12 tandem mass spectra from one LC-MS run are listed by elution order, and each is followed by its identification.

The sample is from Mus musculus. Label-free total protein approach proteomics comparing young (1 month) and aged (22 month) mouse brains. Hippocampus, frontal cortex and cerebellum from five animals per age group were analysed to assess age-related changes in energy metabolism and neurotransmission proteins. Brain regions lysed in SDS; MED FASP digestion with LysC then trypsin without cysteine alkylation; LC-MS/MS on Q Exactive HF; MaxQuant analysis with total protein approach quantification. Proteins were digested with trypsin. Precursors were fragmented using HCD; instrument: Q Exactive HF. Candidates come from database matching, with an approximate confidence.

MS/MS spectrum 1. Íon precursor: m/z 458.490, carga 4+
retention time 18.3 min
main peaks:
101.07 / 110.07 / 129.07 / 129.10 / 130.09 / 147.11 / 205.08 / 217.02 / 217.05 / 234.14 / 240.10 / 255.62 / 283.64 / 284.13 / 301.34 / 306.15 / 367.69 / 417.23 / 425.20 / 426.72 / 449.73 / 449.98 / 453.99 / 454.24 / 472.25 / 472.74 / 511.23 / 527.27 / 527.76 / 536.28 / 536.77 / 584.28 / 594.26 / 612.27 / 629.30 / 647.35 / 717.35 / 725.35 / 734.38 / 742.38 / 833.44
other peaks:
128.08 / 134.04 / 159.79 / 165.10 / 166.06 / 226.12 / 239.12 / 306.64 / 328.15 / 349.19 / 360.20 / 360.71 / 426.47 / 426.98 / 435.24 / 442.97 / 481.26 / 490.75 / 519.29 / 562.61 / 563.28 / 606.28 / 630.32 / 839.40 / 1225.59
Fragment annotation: 612.27: b5-17, 536.77: y9-17^2, 454.24: precursor-18^4 isotope, 734.38: y6, 453.99: precursor-18^4, 101.07: a1, 472.74: y8-17^2, 129.10: y1-18, 536.28: y9-18^2, 629.30: b5, 725.35: b6-17, 367.69: y6^2, 240.10: b2-17, 234.14: y2, 472.25: y8-18^2, 306.15: b5-18^2, 147.11: y1, 417.23: y7^2, 426.72: b7-18^2, 584.28: b10-17^2, 511.23: b4-17, 833.44: y7, 742.38: b6, 130.09: y1-17, 647.35: y5, 717.35: y6-17, 255.62: b4-18^2, 519.29: y4, 306.64: b5-17^2, 481.26: y8^2, 490.75: b8-18^2, 239.12: b2-18, 630.32: y5-17, 435.24: y11^3
Top hit: QQRDTIQQVSQRESK
Conf.: near certain, 99%

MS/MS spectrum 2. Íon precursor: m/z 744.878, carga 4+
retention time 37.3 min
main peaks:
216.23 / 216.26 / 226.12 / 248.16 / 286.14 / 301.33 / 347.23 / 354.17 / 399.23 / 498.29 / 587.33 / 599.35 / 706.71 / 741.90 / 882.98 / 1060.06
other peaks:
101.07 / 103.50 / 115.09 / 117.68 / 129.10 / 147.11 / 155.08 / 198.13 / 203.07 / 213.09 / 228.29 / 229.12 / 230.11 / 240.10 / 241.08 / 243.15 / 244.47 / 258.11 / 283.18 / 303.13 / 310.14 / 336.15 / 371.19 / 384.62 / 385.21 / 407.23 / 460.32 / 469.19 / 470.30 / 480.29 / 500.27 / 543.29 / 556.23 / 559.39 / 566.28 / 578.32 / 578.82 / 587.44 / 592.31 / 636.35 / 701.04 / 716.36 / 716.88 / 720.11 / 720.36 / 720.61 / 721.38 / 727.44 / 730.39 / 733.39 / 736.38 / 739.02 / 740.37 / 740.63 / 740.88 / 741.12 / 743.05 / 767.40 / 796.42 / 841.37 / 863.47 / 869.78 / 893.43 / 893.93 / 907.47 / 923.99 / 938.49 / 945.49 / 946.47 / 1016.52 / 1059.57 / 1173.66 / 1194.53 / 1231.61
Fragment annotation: 587.33: y11^2, 741.90: y14^2, 882.98: y17^2, 347.23: y3, 706.71: y20^3, 841.37: b8-18, 740.88: precursor-18^4 2nd isotope, 740.63: precursor-18^4 isotope, 592.31: internal PGKPPD, 1059.57: y20^2, 258.11: b2, 283.18: internal PGK, 129.10: y1-18, 1173.66: y11, 230.11: a2, 310.14: internal PPD, 101.07: a1, 469.19: b4-17, 730.39: y21^3, 578.82: y11-18^2 isotope, 740.37: precursor-18^4, 938.49: y18-17^2, 147.11: y1, 863.47: y8, 1194.53: b11-18, 578.32: y11-18^2, 241.08: b2-17, 556.23: b5-17, 893.43: b17-18^2, 303.13: internal SSQ, 371.19: b3, 240.10: b2-18
Top hit: QELDSSQAPQQPGKPPDPGRPPQHGLSK
Conf.: very likely, 90%

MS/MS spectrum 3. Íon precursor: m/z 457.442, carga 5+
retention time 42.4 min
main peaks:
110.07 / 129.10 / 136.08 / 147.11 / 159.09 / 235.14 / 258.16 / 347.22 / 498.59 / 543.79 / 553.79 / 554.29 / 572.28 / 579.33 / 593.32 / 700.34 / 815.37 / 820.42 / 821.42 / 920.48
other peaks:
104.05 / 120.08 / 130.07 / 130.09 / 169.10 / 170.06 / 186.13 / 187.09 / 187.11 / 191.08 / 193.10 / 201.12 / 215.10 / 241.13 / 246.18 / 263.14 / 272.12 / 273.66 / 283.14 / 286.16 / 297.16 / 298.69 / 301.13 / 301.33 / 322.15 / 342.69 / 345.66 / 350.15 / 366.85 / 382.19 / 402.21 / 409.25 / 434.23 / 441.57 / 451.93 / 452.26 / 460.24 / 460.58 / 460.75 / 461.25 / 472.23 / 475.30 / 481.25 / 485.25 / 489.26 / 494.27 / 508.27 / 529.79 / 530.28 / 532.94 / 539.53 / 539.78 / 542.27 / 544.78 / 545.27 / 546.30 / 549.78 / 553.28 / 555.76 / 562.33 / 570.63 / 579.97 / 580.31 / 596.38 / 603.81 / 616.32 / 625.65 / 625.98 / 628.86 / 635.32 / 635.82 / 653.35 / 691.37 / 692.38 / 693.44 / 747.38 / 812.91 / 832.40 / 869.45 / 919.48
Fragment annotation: 136.08: immonium Y, 110.07: immonium H, 498.59: b13^3, 593.32: b10^2, 543.79: b9^2, 147.11: y1, 129.10: y1-18, 130.09: y1-17, 542.27: b14^3, 409.25: y3, 508.27: b8^2, 546.30: y4, 366.85: y9^3, 549.78: y9^2, 869.45: b15^2, 747.38: b13^2, 460.58: b12^3, 104.05: immonium M, 481.25: y8^2, 625.98: b16^3 isotope, 246.18: y2, 441.57: b11^3, 812.91: b14^2, 342.69: b5^2, 273.66: y4^2, 579.97: b15^3, 625.65: b16^3, 382.19: internal MLH
Top hit: LERERPAYAVHGNMLHYVK
Conf.: near certain, 99%
Probable co-eluting peptide: VYWVEESTARK/3 at m/z 456.57, with 263.14: b2, 475.30: y4, 562.33: y5, 691.37: y6, 820.42: y7, 919.48: y8

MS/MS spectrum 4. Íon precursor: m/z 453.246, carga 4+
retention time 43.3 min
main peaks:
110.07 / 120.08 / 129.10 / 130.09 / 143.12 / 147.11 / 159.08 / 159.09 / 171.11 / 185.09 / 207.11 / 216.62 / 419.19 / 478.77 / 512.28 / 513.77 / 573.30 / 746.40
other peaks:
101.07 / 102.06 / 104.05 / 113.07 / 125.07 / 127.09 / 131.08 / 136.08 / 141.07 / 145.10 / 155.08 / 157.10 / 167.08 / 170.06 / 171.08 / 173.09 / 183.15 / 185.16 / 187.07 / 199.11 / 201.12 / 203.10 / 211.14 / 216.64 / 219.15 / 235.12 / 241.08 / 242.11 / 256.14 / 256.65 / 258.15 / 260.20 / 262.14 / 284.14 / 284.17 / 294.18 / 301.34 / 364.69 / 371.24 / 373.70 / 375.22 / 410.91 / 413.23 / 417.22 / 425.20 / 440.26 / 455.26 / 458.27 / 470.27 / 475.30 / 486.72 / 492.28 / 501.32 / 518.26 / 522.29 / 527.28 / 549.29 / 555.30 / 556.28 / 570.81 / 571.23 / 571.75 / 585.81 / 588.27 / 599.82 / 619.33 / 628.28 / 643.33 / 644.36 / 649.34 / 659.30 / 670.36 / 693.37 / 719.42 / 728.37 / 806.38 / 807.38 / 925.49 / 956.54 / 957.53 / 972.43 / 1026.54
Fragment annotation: 573.30: b5, 147.11: y1, 129.10: y1-18, 746.40: y7, 130.09: y1-17, 512.28: y5, 110.07: immonium H, 478.77: y9^2, 513.77: y10-17^2, 131.08: y2^2, 373.70: y7^2, 522.29: y10^2, 440.26: b4-18, 455.26: y4, 956.54: y9, 570.81: y11^2, 371.24: b3, 458.27: b4, 1026.54: y10-17, 413.23: y12^3, 258.15: b2, 556.28: b5-17, 492.28: internal PPSPL, 649.34: y6, 256.65: y5^2, 619.33: y12^2
Top hit: RTLSDPPSPLPHGPPNK
Conf.: near certain, 99%

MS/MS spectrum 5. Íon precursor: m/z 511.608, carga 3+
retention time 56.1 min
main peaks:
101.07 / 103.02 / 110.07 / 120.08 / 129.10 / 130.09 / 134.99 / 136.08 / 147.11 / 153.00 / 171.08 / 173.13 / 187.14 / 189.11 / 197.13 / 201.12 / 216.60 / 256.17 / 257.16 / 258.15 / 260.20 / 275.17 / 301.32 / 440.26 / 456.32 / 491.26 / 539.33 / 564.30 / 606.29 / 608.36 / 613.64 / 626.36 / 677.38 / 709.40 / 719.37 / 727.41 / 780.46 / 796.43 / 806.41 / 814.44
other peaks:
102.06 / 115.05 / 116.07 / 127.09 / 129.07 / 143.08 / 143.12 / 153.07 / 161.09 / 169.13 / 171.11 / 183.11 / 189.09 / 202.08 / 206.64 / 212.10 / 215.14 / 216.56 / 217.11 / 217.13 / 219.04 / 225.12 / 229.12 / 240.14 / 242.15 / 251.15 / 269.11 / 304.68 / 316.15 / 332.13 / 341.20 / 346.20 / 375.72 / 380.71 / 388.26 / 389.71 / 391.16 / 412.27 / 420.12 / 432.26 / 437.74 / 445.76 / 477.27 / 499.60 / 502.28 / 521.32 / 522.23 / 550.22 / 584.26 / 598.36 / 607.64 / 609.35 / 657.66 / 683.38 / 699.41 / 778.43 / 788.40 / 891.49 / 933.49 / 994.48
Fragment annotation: 606.29: y5, 147.11: y1, 806.41: y7, 129.10: y1-18, 539.33: b5, 719.37: y6, 130.09: y1-17, 491.26: y4, 440.26: b4, 608.36: b6-18, 626.36: b6, 101.07: immonium Q, 796.43: b8-18, 814.44: b8, 709.40: b7-18, 275.17: y2, 258.15: y2-17, 727.41: b7, 257.16: y2-18, 332.13: internal LDC, 341.20: b3, 699.41: a7, 304.68: b6-18^2, 388.26: y3, 412.27: a4, 598.36: a6, 994.48: y9, 316.15: internal SLD, 788.40: y7-18, 521.32: b5-18
Top hit: SPRVVSTSLDCLQK
Conf.: near certain, 99%

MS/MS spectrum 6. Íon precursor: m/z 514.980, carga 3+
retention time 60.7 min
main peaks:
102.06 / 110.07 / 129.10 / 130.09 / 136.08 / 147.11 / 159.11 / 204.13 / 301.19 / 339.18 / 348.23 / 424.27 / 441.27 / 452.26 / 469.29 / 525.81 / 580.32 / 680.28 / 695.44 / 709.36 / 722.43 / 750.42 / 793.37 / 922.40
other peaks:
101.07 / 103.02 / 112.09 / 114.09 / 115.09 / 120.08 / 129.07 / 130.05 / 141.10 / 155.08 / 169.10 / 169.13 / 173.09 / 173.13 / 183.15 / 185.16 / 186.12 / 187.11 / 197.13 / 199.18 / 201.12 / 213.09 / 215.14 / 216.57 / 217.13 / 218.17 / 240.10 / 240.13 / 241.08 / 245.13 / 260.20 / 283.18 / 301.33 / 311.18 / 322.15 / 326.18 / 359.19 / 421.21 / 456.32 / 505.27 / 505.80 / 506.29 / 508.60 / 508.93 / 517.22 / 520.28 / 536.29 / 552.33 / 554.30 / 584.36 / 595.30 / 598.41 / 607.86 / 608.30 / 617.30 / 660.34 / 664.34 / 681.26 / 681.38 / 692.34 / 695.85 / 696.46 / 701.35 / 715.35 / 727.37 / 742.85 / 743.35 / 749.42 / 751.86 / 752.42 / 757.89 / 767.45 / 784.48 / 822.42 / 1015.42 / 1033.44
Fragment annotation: 147.11: y1, 129.10: y1-18, 130.09: y1-17, 695.44: y7, 348.23: y7^2, 102.06: immonium E, 456.32: y4, 749.42: b7, 201.12: b2, 506.29: b5-17, 260.20: y2, 173.13: a2, 607.86: y12^2
Top hit: ISKPPPEVPAAPVLK
Conf.: very likely, 90%

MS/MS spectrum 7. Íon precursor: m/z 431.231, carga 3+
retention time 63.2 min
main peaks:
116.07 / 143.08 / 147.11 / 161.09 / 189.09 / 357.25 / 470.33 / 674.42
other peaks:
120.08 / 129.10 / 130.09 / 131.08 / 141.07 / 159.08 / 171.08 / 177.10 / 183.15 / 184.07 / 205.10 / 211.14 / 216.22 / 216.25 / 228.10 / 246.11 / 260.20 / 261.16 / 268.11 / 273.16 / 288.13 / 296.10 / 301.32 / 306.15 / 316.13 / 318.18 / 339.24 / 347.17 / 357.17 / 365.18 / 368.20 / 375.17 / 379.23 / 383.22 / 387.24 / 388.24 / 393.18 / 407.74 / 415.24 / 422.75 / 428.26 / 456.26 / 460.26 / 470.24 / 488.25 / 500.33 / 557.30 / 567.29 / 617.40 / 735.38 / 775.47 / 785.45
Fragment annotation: 147.11: y1, 130.09: y1-17, 129.10: y1-18, 120.08: immonium F, 428.26: a4, 456.26: b4, 735.38: y6, 557.30: b5, 368.20: y6^2
Top hit: REGITPWASFK
Conf.: very likely, 85%
Probable co-eluting peptide: STGFIPIK/2 at m/z 431.75, with 189.09: b2, 246.11: b3, 260.20: y2, 357.25: y3, 393.18: b4, 470.33: y4, 617.40: y5, 674.42: y6, 775.47: y7

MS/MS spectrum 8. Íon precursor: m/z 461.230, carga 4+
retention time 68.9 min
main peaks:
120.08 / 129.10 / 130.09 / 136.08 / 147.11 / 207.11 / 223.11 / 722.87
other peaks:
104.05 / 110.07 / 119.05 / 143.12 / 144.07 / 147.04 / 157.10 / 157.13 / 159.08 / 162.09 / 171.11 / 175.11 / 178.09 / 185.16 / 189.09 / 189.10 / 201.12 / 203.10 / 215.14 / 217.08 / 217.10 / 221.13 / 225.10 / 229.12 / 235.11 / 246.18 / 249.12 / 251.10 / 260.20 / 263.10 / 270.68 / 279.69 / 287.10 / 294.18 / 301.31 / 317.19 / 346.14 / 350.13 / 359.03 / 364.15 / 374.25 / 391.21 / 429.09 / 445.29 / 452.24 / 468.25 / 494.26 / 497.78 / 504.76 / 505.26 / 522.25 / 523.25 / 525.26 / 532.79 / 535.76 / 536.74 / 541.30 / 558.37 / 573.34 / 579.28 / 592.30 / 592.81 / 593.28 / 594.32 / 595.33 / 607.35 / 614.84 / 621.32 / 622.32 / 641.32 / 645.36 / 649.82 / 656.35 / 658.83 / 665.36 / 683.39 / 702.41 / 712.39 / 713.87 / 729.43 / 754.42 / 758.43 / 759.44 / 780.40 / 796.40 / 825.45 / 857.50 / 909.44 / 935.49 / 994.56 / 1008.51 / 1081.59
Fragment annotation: 136.08: immonium Y, 120.08: immonium F, 207.11: internal SF-28, 722.87: y12^2, 130.09: y1-17, 147.11: y1, 129.10: y1-18, 223.11: a2, 665.36: y11^2, 541.30: y9^2, 235.11: internal SF, 614.84: y10^2, 497.78: y8^2, 263.10: internal FD, 713.87: y12-18^2, 110.07: immonium H, 251.10: b2, 260.20: y2, 217.10: internal CL, 857.50: y7, 221.13: internal TF-28, 994.56: y8, 532.79: y9-17^2, 1081.59: y9, 573.34: y5, 346.14: internal FDT-18, 217.08: internal DT, 225.10: internal SH, 350.13: internal SFD, 249.12: internal TF, 656.35: y11-18^2, 796.40: y13^2, 364.15: internal FDT, 189.10: internal CL-28, 189.09: internal DT-28
Top hit: YSFDTFSHQRPCLLK
Conf.: near certain, 99%
Probable co-eluting peptide: RFSMVIDNGIVK/3 at m/z 460.26, with 246.18: y2, 391.21: b3, 522.25: b4, 621.32: b5, 645.36: y6

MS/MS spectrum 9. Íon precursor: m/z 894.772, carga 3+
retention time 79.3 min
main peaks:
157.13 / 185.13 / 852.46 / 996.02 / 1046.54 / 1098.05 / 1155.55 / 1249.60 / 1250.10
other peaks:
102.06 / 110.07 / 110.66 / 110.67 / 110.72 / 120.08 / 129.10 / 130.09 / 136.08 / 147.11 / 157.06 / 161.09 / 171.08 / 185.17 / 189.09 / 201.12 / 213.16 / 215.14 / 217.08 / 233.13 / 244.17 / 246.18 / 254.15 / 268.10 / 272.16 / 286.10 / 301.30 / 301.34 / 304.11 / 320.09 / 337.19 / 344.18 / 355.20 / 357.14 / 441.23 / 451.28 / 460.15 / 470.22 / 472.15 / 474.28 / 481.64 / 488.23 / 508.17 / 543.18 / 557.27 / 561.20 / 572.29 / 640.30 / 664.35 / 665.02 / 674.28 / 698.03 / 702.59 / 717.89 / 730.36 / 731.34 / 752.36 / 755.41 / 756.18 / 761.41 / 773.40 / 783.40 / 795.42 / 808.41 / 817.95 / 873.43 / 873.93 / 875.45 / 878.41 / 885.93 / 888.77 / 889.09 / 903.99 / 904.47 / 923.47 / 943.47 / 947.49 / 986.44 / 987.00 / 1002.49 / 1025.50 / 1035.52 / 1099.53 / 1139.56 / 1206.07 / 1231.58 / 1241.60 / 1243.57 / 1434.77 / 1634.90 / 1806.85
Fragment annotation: 996.02: y19^2, 157.13: a2, 1250.10: y24^2 isotope, 185.13: b2, 1098.05: y21^2, 852.46: y8, 1155.55: y22^2, 1249.60: y24^2, 1046.54: y20^2, 474.28: y4, 147.11: y1, 817.95: y15^2, 272.16: b3, 129.10: y1-18, 1206.07: y23^2, 717.89: y13^2, 304.11: internal STD, 286.10: internal STD-18, 761.41: y14^2, 947.49: y18^2, 355.20: b4-18, 171.08: internal ST-18, 755.41: y7, 903.99: y17^2, 674.28: b7-18, 470.22: b5-18, 987.00: y19-18^2, 254.15: b3-18, 246.18: y2, 1434.77: y13, 875.45: y16^2, 357.14: internal PSGD, 320.09: internal TDC, 189.09: internal ST, 130.09: y1-17, 488.23: b5, 1634.90: y15, 201.12: internal LS, 888.77: precursor-18^3, 889.09: precursor-17^3, 102.06: immonium E, 244.17: a3, 161.09: internal ST-28, 217.08: internal TD
Top hit: ALSTDCTPSGDLSPLSREPPPSPMVK
Conf.: near certain, 99%

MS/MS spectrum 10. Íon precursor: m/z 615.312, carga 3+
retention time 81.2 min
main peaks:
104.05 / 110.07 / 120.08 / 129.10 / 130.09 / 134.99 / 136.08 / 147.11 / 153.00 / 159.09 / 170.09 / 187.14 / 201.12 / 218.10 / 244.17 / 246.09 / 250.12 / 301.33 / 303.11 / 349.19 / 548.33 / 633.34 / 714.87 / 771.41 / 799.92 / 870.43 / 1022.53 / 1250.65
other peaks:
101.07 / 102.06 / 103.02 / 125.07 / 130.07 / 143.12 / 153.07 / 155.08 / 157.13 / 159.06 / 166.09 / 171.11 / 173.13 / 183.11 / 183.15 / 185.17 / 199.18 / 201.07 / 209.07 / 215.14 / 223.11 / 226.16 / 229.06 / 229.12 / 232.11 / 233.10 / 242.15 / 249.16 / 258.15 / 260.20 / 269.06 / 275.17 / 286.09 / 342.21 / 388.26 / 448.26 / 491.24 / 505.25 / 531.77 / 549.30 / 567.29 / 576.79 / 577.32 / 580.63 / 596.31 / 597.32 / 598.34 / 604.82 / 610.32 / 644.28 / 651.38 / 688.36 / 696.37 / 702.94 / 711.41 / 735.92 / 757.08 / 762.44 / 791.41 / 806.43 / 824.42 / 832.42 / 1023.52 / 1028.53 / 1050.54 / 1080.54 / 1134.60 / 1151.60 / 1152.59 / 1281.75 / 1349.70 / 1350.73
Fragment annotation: 799.92: y15^2, 147.11: y1, 218.10: a2, 136.08: immonium Y, 246.09: b2, 250.12: y2, 120.08: immonium F, 714.87: y13^2, 129.10: y1-18, 633.34: y12^2, 130.09: y1-17, 303.11: b3, 201.12: internal TV, 771.41: y14^2, 349.19: y3, 104.05: immonium M, 229.06: b2-17, 173.13: internal TV-28, 102.06: immonium E, 143.12: internal GL-28, 171.11: internal GL, 448.26: y4, 183.11: internal TV-18, 791.41: y15-17^2, 604.82: y11^2, 806.43: y8-18, 549.30: y5, 233.10: y2-17, 232.11: y2-18, 824.42: y8, 596.31: y11-17^2, 286.09: b3-17, 696.37: y6
Top hit: NMGLYGERVGAFTVVCK
Conf.: near certain, 99%

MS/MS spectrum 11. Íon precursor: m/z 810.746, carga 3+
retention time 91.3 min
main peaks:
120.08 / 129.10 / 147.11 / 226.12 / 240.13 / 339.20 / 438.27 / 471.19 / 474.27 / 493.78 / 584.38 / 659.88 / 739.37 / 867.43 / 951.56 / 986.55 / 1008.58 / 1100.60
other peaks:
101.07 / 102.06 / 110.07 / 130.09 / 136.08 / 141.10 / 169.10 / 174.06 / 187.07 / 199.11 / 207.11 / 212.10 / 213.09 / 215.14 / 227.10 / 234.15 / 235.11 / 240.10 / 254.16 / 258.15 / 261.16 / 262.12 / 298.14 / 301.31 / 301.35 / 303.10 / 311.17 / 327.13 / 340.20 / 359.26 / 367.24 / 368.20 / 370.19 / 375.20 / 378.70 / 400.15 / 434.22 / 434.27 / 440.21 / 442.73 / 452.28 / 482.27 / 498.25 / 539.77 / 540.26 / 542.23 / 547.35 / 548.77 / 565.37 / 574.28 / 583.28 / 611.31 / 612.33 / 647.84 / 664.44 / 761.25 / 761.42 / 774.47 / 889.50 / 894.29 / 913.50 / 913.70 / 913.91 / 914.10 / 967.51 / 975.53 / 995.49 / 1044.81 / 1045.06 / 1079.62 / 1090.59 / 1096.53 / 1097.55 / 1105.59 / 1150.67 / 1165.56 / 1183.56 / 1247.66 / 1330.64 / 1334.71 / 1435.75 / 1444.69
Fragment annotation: 986.55: y9, 120.08: immonium F, 867.43: b7, 493.78: y9^2, 739.37: b6, 129.10: y1-18, 1100.60: y10, 147.11: y1, 498.25: b8^2, 995.49: b8, 101.07: immonium Q, 583.28: b10-18^2, 548.77: b9^2, 547.35: y5, 130.09: y1-17, 1247.66: y11, 539.77: b9-18^2, 1334.71: y12, 102.06: immonium E, 611.31: b5, 1183.56: b10, 540.26: b9-17^2, 482.27: b4, 774.47: y7, 440.21: internal PDNI, 1096.53: b9, 434.22: b7^2, 1165.56: b10-18, 367.24: b3, 1435.75: y13, 1444.69: b12, 327.13: internal NPD, 1330.64: b11, 370.19: b6^2, 254.16: b2, 889.50: y8
Top hit: RPLDEQQQTSFNPDNIISSLK
Conf.: near certain, 99%

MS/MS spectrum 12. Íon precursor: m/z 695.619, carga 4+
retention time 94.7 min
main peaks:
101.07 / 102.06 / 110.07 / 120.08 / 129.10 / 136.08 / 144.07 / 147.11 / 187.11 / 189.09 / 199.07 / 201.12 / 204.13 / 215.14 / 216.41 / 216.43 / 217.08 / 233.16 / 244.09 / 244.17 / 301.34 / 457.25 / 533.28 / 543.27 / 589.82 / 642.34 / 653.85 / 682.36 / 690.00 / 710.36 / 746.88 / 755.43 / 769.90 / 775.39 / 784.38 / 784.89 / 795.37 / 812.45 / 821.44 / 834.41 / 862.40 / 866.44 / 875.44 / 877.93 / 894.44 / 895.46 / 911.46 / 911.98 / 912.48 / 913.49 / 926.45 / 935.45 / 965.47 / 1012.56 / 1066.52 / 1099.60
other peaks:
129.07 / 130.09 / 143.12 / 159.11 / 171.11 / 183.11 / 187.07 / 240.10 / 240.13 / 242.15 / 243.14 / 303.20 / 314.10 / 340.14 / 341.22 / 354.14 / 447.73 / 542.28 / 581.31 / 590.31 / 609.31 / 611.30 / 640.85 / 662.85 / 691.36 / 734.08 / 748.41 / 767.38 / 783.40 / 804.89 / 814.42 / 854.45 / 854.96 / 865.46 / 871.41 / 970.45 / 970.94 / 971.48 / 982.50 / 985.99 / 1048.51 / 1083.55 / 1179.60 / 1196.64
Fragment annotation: 913.49: y9, 812.45: y8, 642.34: y6, 775.39: b15-18^2, 1099.60: y11, 543.27: y5, 147.11: y1, 653.85: b12-18^2, 894.44: b8-17, 533.28: b10-18^2, 215.14: internal TL, 110.07: immonium H, 187.11: y2-17, 129.10: y1-18, 457.25: y9^2, 746.88: b14-18^2, 102.06: immonium E, 784.38: b15^2, 875.44: b17-18^2, 244.09: internal GEG, 795.37: b7-17, 1066.52: b10-17, 204.13: y2, 911.46: b8, 201.12: internal LS, 755.43: y7, 1012.56: y10, 589.82: b11-18^2, 682.36: b13-18^2, 101.07: a1, 965.47: b9-17, 130.09: y1-17, 542.28: b10^2, 691.36: b13^2, 187.07: internal GE, 783.40: y16-18^2, 143.12: internal AV-28, 1179.60: b11-17, 303.20: y3, 1196.64: b11, 242.15: internal LQ, 447.73: b8-17^2, 982.50: b9, 1083.55: b10, 590.31: b11-17^2, 240.10: b2-17, 171.11: internal AV, 662.85: b12^2, 340.14: internal VCH, 354.14: b3-17, 183.11: internal LS-18
Top hit: QQNVDRAVATLQGEGLSVTGIVCHVGK
Conf.: near certain, 99%